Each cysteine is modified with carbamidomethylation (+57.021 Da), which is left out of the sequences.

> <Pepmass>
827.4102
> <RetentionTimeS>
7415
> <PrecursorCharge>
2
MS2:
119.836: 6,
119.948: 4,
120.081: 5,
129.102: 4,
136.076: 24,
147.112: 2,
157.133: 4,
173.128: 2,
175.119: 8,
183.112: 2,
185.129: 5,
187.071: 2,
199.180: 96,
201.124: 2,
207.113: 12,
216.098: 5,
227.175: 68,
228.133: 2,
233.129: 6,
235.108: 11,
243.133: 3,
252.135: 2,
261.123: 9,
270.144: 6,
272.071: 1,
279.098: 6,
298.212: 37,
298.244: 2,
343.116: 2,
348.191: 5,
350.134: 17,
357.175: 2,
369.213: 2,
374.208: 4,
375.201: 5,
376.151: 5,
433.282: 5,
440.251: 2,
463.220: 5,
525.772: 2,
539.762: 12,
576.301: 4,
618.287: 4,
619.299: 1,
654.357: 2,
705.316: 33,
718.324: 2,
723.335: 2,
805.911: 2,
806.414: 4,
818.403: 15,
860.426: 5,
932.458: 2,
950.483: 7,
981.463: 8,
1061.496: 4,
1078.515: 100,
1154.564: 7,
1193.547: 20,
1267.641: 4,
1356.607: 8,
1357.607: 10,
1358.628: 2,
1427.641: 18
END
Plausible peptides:
- LIAYDPYISNERAE | 0.99
Modifications: none
Precursor error: +0.8 ppm
Explained intensity: 84%
Bonds covered: 9 of 13
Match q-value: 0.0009
Neutral mass: 1652.806 Da
Peak assignments: 136.076 -> imm. Y; 157.133 -> int. IA-28; 173.128 -> int. IS-28; 183.112 -> int. IS-18; 185.129 -> int. IA; 199.180 -> a2; 201.124 -> int. IS; 207.113 -> int. AY-28; 227.175 -> b2; 233.129 -> int. PY-28; 235.108 -> int. AY; 261.123 -> int. PY; 279.098 -> int. YD; 298.212 -> b3; 348.191 -> int. IAY; 350.134 -> int. AYD; 374.208 -> int. PYI; 375.201 -> y3; 376.151 -> int. YDP; 463.220 -> int. IAYD; 539.762 -> y9^2; 576.301 -> b5; 618.287 -> y5; 705.316 -> y6; 818.403 -> y7; 981.463 -> y8; 1061.496 -> y9-17; 1078.515 -> y9; 1193.547 -> y10; 1356.607 -> y11; 1357.607 -> y11 isotope; 1427.641 -> y12

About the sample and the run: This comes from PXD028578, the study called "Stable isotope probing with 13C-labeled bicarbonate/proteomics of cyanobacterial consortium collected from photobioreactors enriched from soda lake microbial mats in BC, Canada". Recorded for this sample: organism: cyanobacterial consortium (Candidatus Phormidium alkaliphilum with heterotrophic bacteria); material: cell pellet; treatment: 13C-bicarbonate (2% 13C); setting: stirred photobioreactor, 16:8 h light:dark. Protease used: trypsin. Spectra were acquired by HCD fragmentation; the instrument was Q Exactive.